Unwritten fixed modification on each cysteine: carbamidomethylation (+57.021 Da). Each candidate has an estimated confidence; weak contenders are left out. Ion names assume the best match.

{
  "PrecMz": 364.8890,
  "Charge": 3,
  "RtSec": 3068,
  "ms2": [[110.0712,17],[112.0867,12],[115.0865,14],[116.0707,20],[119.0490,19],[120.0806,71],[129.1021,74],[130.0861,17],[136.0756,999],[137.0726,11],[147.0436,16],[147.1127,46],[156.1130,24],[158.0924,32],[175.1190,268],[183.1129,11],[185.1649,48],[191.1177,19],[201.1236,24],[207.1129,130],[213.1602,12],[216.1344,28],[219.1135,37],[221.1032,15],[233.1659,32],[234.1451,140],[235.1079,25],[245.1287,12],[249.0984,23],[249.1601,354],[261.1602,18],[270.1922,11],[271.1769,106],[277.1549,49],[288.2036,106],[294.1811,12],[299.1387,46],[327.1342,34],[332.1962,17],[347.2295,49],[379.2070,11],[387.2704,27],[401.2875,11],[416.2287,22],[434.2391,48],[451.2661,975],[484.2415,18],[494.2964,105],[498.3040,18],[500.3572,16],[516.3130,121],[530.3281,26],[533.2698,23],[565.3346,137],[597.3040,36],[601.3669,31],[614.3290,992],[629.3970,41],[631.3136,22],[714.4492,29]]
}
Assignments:
175.12,y(1)+
288.20,y(2)+
401.29,y(3)+
530.33,y(4)+
601.37,y(5)+
714.45,y(6)+
379.21,b(3)+
158.09,y(1)-NH3+
270.19,y(2)-H2O+
271.18,y(2)-NH3+
451.27,b(8)-NH3++
110.07,imm. H
112.09,imm. R-NH3
Best candidate: IQHLAEIIR 99%
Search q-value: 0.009 | Order not fixed by the main ion series: I1-H3

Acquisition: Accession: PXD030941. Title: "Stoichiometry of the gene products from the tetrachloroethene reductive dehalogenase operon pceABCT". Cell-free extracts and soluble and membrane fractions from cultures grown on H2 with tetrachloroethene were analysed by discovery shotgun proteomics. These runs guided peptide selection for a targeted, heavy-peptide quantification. Protein digestion was performed with trypsin. Instrument of acquisition: Orbitrap Exploris 480.